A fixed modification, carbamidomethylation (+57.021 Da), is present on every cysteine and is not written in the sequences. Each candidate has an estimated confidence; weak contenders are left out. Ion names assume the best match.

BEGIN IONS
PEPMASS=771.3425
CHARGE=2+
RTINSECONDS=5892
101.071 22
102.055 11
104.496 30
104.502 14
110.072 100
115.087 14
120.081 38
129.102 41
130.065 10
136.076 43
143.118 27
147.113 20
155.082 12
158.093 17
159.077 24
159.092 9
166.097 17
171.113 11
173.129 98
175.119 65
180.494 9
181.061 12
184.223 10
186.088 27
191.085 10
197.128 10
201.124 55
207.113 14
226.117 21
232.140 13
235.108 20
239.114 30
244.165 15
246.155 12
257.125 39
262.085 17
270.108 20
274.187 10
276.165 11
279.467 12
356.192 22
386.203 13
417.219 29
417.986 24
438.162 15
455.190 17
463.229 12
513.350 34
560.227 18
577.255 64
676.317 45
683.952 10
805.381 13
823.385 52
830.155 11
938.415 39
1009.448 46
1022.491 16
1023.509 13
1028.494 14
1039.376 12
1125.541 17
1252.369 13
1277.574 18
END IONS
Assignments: 173.129 = a2, 175.119 = y1, 577.255 = y5, 201.124 = b2, 823.385 = y7, 1009.448 = y9, 676.317 = y6, 938.415 = y8, 120.081 = imm F, 417.219 = y4, 560.227 = y5-NH3, 1277.574 = y12-CH4SO, 158.093 = y1-NH3, 244.165 = a3, 386.203 = b4
Best hit: TVANM(ox)ADFVCGANR (confidence 0.99)
Mods: oxidation on M5; Theoretical neutral mass: 1540.6762 Da; Error: -3.8 ppm; Share of listed intensity explained: 39%; Backbone bonds with an ion: 9 of 13; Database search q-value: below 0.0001; Protein match: Proline--tRNA ligase (proS, Q7WFN9); Position in protein: 354-367; Organism: Bordetella bronchiseptica; Precursor neutral mass: 1540.670 Da; Order not shown by the fragments: T1-V2, A3-N4, G11-N13

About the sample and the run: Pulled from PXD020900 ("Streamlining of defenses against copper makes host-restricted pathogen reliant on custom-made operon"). The sample was sourced from Bordetella bronchiseptica. French press lysis; ultracentrifugation into soluble and insoluble fractions; short SDS-PAGE stacking, one gel slice per sample, in-gel trypsin digestion; nanoLC C18 500 mm, 170 min gradient; Q Exactive HCD top-15 DDA. Experimental condition: material: cells; medium: Stainer-Scholte medium. The proteins were cleaved with trypsin. MS instrument: Q Exactive.